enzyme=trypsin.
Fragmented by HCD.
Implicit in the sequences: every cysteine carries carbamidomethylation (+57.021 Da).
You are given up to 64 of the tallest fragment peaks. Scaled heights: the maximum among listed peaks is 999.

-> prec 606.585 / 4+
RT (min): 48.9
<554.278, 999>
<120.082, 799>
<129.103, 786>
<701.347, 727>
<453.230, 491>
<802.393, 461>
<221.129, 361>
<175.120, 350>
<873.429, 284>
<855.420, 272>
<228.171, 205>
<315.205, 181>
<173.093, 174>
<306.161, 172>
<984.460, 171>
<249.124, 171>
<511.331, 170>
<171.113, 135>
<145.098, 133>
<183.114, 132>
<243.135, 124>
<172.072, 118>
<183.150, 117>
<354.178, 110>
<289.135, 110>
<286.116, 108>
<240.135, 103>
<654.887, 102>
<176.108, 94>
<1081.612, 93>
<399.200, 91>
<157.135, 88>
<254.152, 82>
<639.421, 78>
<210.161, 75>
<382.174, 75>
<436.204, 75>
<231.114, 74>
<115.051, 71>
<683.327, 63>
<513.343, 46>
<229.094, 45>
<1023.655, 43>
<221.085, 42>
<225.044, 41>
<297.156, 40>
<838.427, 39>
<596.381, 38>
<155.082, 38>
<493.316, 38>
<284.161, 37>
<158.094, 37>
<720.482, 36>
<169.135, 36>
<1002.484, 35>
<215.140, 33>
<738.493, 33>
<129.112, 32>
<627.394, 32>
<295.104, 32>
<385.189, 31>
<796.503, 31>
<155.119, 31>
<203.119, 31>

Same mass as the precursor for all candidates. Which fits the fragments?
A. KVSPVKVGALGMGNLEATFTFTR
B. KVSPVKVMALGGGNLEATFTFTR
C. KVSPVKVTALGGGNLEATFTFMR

Select C (KVSPVKVTALGGGNLEATFTFMR).

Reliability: near certain
Peak assignments: 115.051 internal-GG | 120.082 imm. F | 145.098 internal-TA-CO | 155.082 internal-TA-H2O | 158.094 y1-NH3 | 171.113 internal-LG | 172.072 internal-GN | 173.093 internal-TA | 175.120 y1 | 210.161 b2-H2O | 215.140 internal-LE-CO | 221.129 internal-TF-CO | 228.171 b2 | 229.094 internal-GGN | 231.114 internal-TF-H2O | 243.135 internal-LE | 249.124 internal-TF | 284.161 internal-VSP | 286.116 internal-GGGN | 289.135 y2-NH3 | 306.161 y2 | 315.205 b3 | 436.204 y3-NH3 | 453.230 y3 | 493.316 b5-H2O | 511.331 b5 | 554.278 y4 | 596.381 internal-PVKVTA | 639.421 b6 | 654.887 b14^2 | 683.327 y5-H2O | 701.347 y5 | 720.482 b7-H2O | 738.493 b7 | 802.393 y6 | 855.420 y7-H2O | 873.429 y7 | 984.460 y8-H2O | 1002.484 y8 | 1023.655 b10